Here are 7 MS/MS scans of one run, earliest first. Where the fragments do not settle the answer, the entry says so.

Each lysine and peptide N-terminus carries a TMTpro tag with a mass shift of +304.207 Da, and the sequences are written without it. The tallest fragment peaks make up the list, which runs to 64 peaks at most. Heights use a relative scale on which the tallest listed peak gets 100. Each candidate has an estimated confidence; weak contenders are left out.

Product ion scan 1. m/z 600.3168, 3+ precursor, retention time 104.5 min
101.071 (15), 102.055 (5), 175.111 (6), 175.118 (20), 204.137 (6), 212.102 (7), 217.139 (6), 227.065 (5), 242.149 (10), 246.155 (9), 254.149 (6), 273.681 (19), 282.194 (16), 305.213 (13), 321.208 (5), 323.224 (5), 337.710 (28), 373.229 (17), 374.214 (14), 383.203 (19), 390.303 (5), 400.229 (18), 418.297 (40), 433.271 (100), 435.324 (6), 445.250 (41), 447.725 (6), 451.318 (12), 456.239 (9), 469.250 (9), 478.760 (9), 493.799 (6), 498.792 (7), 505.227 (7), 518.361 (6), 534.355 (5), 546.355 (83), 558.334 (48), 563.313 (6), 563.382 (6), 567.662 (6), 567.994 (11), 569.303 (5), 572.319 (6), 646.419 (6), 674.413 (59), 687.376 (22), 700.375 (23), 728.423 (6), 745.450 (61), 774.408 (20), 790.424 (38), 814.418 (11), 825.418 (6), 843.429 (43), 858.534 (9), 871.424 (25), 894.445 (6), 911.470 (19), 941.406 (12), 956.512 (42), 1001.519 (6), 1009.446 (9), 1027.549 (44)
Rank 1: QLQALS(+79.97)SELAQAR (95%)
Chemical formula: C67[13C]7H129N20[15N]2O27P; Share of listed intensity explained: 62%
Peak assignments:
101.071 15 Imm-Q
102.055 5 Imm-E
175.111 6 n/a
175.118 20 y1
204.137 6 n/a
212.102 7 n/a
217.139 6 n/a
227.065 5 n/a
242.149 10 int LQ
246.155 9 y2
254.149 6 n/a
273.681 19 n/a
282.194 16 n/a
305.213 13 whole tag
321.208 5 n/a
323.224 5 n/a
337.710 28 n/a
373.229 17 n/a
374.214 14 y3
383.203 19 n/a
390.303 5 n/a
400.229 18 n/a
418.297 40 n/a
433.271 100 b1
435.324 6 n/a
445.250 41 y4
447.725 6 n/a
451.318 12 n/a
456.239 9 n/a
469.250 9 n/a
478.760 9 y9-H3PO4++
493.799 6 n/a
498.792 7 n/a
505.227 7 n/a
518.361 6 a2
534.355 5 n/a
546.355 83 b2
558.334 48 y5
563.313 6 n/a
563.382 6 n/a
567.662 6 precursor-H3PO4+++
567.994 11 precursor-H3PO4+++ 13C
569.303 5 n/a
572.319 6 n/a
646.419 6 a3
674.413 59 b3
687.376 22 y6
700.375 23 n/a
728.423 6 b4-NH3
745.450 61 b4
774.408 20 y7
790.424 38 n/a
814.418 11 n/a
825.418 6 n/a
843.429 43 y8-H3PO4
858.534 9 b5
871.424 25 n/a
894.445 6 n/a
911.470 19 n/a
941.406 12 y8
956.512 42 y9-H3PO4
1001.519 6 n/a
1009.446 9 n/a
1027.549 44 y10-H3PO4

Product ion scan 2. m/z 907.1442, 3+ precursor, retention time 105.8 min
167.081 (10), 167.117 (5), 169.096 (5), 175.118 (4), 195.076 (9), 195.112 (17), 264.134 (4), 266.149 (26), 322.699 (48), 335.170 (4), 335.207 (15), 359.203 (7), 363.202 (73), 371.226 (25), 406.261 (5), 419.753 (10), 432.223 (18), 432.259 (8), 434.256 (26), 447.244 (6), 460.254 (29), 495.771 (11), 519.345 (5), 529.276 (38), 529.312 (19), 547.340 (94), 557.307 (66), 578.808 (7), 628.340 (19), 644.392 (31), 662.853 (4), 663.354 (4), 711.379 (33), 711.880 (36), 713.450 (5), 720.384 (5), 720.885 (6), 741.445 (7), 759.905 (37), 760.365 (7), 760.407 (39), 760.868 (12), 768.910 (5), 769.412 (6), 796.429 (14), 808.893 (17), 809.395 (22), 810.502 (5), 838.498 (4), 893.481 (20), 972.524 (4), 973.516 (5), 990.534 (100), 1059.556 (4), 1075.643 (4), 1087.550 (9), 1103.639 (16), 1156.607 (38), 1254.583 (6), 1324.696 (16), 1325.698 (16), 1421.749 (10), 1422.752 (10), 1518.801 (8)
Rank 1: ELPPPPPAPPPAPS(+79.97)PPPAPATPSR (99%)
Chemical formula: C117[13C]7H193N28[15N]2O36P; Share of listed intensity explained: 80%
Peak assignments:
167.081 10 n/a
167.117 5 int PP-CO
169.096 5 int PA
175.118 4 y1
195.076 9 n/a
195.112 17 int PP
264.134 4 n/a
266.149 26 y5++
322.699 48 n/a
335.170 4 n/a
335.207 15 n/a
359.203 7 y3
363.202 73 int PPPA
371.226 25 n/a
406.261 5 a1
419.753 10 n/a
432.223 18 n/a
432.259 8 n/a
434.256 26 b1
447.244 6 y9++
460.254 29 y4
495.771 11 y10++
519.345 5 a2
529.276 38 n/a
529.312 19 n/a
547.340 94 b2
557.307 66 int PPPPPA
578.808 7 y12-H3PO4++
628.340 19 y6
644.392 31 b3
662.853 4 y14-H3PO4++
663.354 4 y14-H3PO4++ 13C
711.379 33 y15-H3PO4++
711.880 36 y15-H3PO4++ 13C
713.450 5 a4
720.384 5 n/a
720.885 6 n/a
741.445 7 b4
759.905 37 y16-H3PO4++
760.365 7 y15++
760.407 39 y16-H3PO4++ 13C
760.868 12 y15++ 13C
768.910 5 n/a
769.412 6 n/a
796.429 14 y8
808.893 17 y16++
809.395 22 y16++ 13C
810.502 5 a5
838.498 4 b5
893.481 20 y9
972.524 4 y10-H2O
973.516 5 y10-NH3
990.534 100 y10
1059.556 4 y11-H3PO4
1075.643 4 a8
1087.550 9 n/a
1103.639 16 b8
1156.607 38 y12-H3PO4
1254.583 6 y12
1324.696 16 y14-H3PO4
1325.698 16 y14-H3PO4 13C
1421.749 10 y15-H3PO4
1422.752 10 y15-H3PO4 13C
1518.801 8 y16-H3PO4

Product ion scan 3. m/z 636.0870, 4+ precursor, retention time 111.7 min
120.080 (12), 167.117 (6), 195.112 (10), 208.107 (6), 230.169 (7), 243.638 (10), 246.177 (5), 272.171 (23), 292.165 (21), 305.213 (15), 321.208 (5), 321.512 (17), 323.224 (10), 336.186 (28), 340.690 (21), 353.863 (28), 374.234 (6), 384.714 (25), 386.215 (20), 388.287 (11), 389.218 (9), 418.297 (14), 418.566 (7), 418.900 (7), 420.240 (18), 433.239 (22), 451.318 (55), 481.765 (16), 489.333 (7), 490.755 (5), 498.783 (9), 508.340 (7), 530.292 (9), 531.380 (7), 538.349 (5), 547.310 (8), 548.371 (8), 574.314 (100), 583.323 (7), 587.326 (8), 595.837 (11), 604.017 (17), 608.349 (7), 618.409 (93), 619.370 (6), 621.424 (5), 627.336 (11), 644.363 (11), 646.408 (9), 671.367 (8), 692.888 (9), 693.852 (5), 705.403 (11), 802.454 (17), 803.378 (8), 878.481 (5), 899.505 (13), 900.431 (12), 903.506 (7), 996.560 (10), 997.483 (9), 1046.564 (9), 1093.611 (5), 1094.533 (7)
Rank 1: DPGPPPPPPPPPPPPPPGLS(+79.97)PR (90%)
Chemical formula: C111[13C]7H179N26[15N]2O32P; Share of listed intensity explained: 38%
Peak assignments:
120.080 12 n/a
167.117 6 n/a
195.112 10 n/a
208.107 6 n/a
230.169 7 n/a
243.638 10 n/a
246.177 5 n/a
272.171 23 y2
292.165 21 int PPP
305.213 15 whole tag
321.208 5 n/a
321.512 17 n/a
323.224 10 n/a
336.186 28 n/a
340.690 21 n/a
353.863 28 n/a
374.234 6 n/a
384.714 25 n/a
386.215 20 n/a
388.287 11 n/a
389.218 9 int PPPP
418.297 14 n/a
418.566 7 n/a
418.900 7 n/a
420.240 18 b1
433.239 22 n/a
451.318 55 n/a
481.765 16 n/a
489.333 7 n/a
490.755 5 n/a
498.783 9 y10-H3PO4++
508.340 7 n/a
530.292 9 n/a
531.380 7 n/a
538.349 5 n/a
547.310 8 y11-H3PO4++
548.371 8 n/a
574.314 100 b3
583.323 7 int PPPPPP
587.326 8 n/a
595.837 11 y12-H3PO4++
604.017 17 n/a
608.349 7 y6-H3PO4
618.409 93 n/a
619.370 6 n/a
621.424 5 n/a
627.336 11 n/a
644.363 11 y13-H3PO4++
646.408 9 n/a
671.367 8 b4
692.888 9 y14-H3PO4++
693.852 5 n/a
705.403 11 y7-H3PO4
802.454 17 y8-H3PO4
803.378 8 y7
878.481 5 n/a
899.505 13 y9-H3PO4
900.431 12 y8
903.506 7 n/a
996.560 10 y10-H3PO4
997.483 9 y9
1046.564 9 n/a
1093.611 5 y11-H3PO4
1094.533 7 y10

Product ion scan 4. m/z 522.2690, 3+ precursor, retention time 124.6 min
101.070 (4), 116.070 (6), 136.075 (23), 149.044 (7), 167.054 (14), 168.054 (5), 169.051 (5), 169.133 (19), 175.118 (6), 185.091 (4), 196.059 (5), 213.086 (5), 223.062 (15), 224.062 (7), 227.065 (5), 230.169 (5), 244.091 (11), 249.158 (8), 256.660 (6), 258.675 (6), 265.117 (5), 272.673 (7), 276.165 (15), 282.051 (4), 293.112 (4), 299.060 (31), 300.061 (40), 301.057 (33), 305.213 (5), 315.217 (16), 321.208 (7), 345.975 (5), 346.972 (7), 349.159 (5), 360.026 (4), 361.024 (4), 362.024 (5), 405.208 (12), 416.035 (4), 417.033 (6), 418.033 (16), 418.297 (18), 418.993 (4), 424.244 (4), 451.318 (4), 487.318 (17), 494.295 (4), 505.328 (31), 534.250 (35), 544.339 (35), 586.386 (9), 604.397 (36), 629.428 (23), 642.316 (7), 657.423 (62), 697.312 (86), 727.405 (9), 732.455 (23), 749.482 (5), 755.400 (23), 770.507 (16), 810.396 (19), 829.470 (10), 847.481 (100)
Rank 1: IS(+79.97)GLIYEETR (90%)
Chemical formula: C60[13C]7H111N14[15N]2O24P; Share of listed intensity explained: 40%
Peak assignments:
101.070 4 n/a
116.070 6 n/a
136.075 23 Imm-Y
149.044 7 n/a
167.054 14 n/a
168.054 5 n/a
169.051 5 n/a
169.133 19 n/a
175.118 6 y1
185.091 4 n/a
196.059 5 n/a
213.086 5 n/a
223.062 15 n/a
224.062 7 n/a
227.065 5 n/a
230.169 5 n/a
244.091 11 n/a
249.158 8 n/a
256.660 6 n/a
258.675 6 n/a
265.117 5 n/a
272.673 7 n/a
276.165 15 y2
282.051 4 n/a
293.112 4 n/a
299.060 31 n/a
300.061 40 n/a
301.057 33 n/a
305.213 5 whole tag
315.217 16 n/a
321.208 7 n/a
345.975 5 n/a
346.972 7 n/a
349.159 5 y5++
360.026 4 n/a
361.024 4 n/a
362.024 5 n/a
405.208 12 y3
416.035 4 n/a
417.033 6 n/a
418.033 16 n/a
418.297 18 b1
418.993 4 n/a
424.244 4 n/a
451.318 4 n/a
487.318 17 b2-H3PO4
494.295 4 n/a
505.328 31 n/a
534.250 35 y4
544.339 35 b3-H3PO4
586.386 9 n/a
604.397 36 n/a
629.428 23 n/a
642.316 7 b3
657.423 62 b4-H3PO4
697.312 86 y5
727.405 9 a4
732.455 23 n/a
749.482 5 n/a
755.400 23 b4
770.507 16 b5-H3PO4
810.396 19 y6
829.470 10 n/a
847.481 100 n/a

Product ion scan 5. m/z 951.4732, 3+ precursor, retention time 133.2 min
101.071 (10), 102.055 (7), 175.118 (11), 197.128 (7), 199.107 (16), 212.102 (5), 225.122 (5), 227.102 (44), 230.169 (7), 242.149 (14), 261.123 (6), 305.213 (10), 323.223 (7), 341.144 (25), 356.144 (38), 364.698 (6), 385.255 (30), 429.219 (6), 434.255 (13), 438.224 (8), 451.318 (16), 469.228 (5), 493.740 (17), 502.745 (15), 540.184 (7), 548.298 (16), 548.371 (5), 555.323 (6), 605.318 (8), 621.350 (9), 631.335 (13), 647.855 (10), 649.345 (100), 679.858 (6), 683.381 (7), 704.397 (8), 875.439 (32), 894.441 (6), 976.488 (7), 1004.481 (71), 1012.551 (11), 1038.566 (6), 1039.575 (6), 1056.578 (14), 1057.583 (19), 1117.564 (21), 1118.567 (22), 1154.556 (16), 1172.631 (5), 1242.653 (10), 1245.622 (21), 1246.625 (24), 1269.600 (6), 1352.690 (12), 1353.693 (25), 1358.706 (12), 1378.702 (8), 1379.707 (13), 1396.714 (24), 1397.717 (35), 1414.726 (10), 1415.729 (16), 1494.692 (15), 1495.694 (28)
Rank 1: ENTPEELQLPENPYLQTS(+79.97)PLR (85%) / ENTPEELQLPENPYLQT(+79.97)SPLR (15%)
Chemical formula: C116[13C]7H196N29[15N]2O44P; Share of listed intensity explained: 71%
Peak assignments, taking the likeliest candidate:
101.071 10 Imm-Q
102.055 7 Imm-E
175.118 11 y1
197.128 7 n/a
199.107 16 int TP
212.102 5 int NP
225.122 5 n/a
227.102 44 int PE
230.169 7 n/a
242.149 14 int LQ
261.123 6 int PY
305.213 10 whole tag
323.223 7 n/a
341.144 25 int PEN
356.144 38 int PEE
364.698 6 n/a
385.255 30 y3
429.219 6 n/a
434.255 13 b1
438.224 8 n/a
451.318 16 n/a
469.228 5 int PEEL
493.740 17 n/a
502.745 15 n/a
540.184 7 n/a
548.298 16 b2
548.371 5 n/a
555.323 6 y5-H3PO4
605.318 8 n/a
621.350 9 a3
631.335 13 b3-H2O
647.855 10 n/a
649.345 100 b3
679.858 6 n/a
683.381 7 y6-H3PO4
704.397 8 n/a
875.439 32 b5
894.441 6 y7
976.488 7 a6
1004.481 71 b6
1012.551 11 n/a
1038.566 6 n/a
1039.575 6 n/a
1056.578 14 y9-H3PO4
1057.583 19 y9-H3PO4 13C
1117.564 21 b7
1118.567 22 b7 13C
1154.556 16 y9
1172.631 5 n/a
1242.653 10 n/a
1245.622 21 b8
1246.625 24 b8 13C
1269.600 6 n/a
1352.690 12 n/a
1353.693 25 n/a
1358.706 12 b9
1378.702 8 n/a
1379.707 13 n/a
1396.714 24 y12-H3PO4
1397.717 35 y12-H3PO4 13C
1414.726 10 n/a
1415.729 16 n/a
1494.692 15 y12
1495.694 28 n/a

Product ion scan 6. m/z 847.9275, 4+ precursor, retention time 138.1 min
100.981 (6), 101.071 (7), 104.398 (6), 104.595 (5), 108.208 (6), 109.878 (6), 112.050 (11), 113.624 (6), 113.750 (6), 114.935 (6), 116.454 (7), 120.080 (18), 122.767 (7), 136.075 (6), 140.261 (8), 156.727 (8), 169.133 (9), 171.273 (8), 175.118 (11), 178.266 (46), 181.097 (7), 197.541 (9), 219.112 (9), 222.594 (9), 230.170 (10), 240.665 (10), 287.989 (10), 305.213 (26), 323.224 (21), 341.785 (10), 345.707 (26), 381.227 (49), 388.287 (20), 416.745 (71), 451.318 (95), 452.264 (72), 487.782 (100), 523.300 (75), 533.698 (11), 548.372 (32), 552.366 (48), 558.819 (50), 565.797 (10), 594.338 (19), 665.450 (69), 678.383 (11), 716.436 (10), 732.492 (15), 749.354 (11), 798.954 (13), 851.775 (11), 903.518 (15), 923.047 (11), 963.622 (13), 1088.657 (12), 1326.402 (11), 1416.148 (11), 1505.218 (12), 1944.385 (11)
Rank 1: ATAAAAAAAAAAS(+79.97)VASASSSSTAGS(+79.97)PTVLTK (25%)
Peak assignments:
100.981 6 n/a
101.071 7 n/a
104.398 6 n/a
104.595 5 n/a
108.208 6 n/a
109.878 6 n/a
112.050 11 n/a
113.624 6 n/a
113.750 6 n/a
114.935 6 n/a
116.454 7 n/a
120.080 18 n/a
122.767 7 n/a
136.075 6 n/a
140.261 8 n/a
156.727 8 n/a
169.133 9 n/a
171.273 8 n/a
175.118 11 n/a
178.266 46 n/a
181.097 7 n/a
197.541 9 n/a
219.112 9 n/a
222.594 9 n/a
230.170 10 n/a
240.665 10 n/a
287.989 10 n/a
305.213 26 whole tag
323.224 21 n/a
341.785 10 n/a
345.707 26 n/a
381.227 49 n/a
388.287 20 n/a
416.745 71 n/a
451.318 95 y1
452.264 72 n/a
487.782 100 n/a
523.300 75 n/a
533.698 11 n/a
548.372 32 n/a
552.366 48 y2
558.819 50 n/a
565.797 10 n/a
594.338 19 n/a
665.450 69 y3
678.383 11 n/a
716.436 10 n/a
732.492 15 n/a
749.354 11 n/a
798.954 13 n/a
851.775 11 n/a
903.518 15 b8
923.047 11 n/a
963.622 13 n/a
1088.657 12 y8-H3PO4
1326.402 11 n/a
1416.148 11 n/a
1505.218 12 n/a
1944.385 11 n/a

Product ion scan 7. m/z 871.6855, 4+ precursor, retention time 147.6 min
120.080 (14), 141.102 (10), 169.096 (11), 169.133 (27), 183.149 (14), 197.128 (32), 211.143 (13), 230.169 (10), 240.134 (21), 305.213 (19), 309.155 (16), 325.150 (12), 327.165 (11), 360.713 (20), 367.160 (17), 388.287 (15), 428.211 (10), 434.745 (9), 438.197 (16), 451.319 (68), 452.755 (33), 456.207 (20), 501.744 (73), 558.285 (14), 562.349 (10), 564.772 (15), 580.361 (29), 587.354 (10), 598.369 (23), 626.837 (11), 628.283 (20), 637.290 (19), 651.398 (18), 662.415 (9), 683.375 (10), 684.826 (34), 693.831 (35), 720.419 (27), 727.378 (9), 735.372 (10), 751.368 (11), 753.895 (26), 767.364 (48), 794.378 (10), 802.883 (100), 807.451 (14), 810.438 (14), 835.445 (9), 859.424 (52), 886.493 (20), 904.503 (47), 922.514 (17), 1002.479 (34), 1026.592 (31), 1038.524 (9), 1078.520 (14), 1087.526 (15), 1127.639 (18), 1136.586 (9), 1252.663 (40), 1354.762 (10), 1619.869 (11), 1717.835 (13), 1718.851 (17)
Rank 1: RGSGS(+79.97)VDETLFALPAASEPVIPSS(+79.97)AEK (30%) / RGSGSVDET(+79.97)LFALPAASEPVIPSS(+79.97)AEK (30%) / RGS(+79.97)GSVDETLFALPAASEPVIPSS(+79.97)AEK (25%)
Peak assignments, taking the likeliest candidate:
120.080 14 Imm-F
141.102 10 int PA-CO
169.096 11 int PA
169.133 27 int PV-CO
183.149 14 int LP-CO
197.128 32 int PV
211.143 13 int LP
230.169 10 n/a
240.134 21 int PAA
305.213 19 whole tag
309.155 16 n/a
325.150 12 n/a
327.165 11 int PAAS
360.713 20 y4-H3PO4++
367.160 17 n/a
388.287 15 n/a
428.211 10 n/a
434.745 9 n/a
438.197 16 n/a
451.319 68 y1
452.755 33 y6-H3PO4++
456.207 20 int PAASE
501.744 73 y6++
558.285 14 y7++
562.349 10 y2-H2O
564.772 15 n/a
580.361 29 y2
587.354 10 b3-H2O
598.369 23 n/a
626.837 11 n/a
628.283 20 b9-H2O++
637.290 19 b9++
651.398 18 y3
662.415 9 n/a
683.375 10 n/a
684.826 34 b10-H2O++
693.831 35 b10++
720.419 27 y4-H3PO4
727.378 9 n/a
735.372 10 n/a
751.368 11 n/a
753.895 26 b12-H3PO4++
767.364 48 b11++
794.378 10 n/a
802.883 100 b12++
807.451 14 y5-H3PO4
810.438 14 b13-H3PO4++
835.445 9 n/a
859.424 52 b13++
886.493 20 n/a
904.503 47 y6-H3PO4
922.514 17 n/a
1002.479 34 y6
1026.592 31 n/a
1038.524 9 n/a
1078.520 14 b18-NH3++
1087.526 15 n/a
1127.639 18 n/a
1136.586 9 n/a
1252.663 40 n/a
1354.762 10 n/a
1619.869 11 b13-H3PO4
1717.835 13 b13
1718.851 17 b13 13C

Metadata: TMT-labelled peptides enriched for phosphopeptides (pS/pT/pY), fractionated, analysed by LC-MS with a 180 min gradient. Recorded for this sample: fraction: 1. The proteins had been digested by trypsin. The fragmentation method was HCD.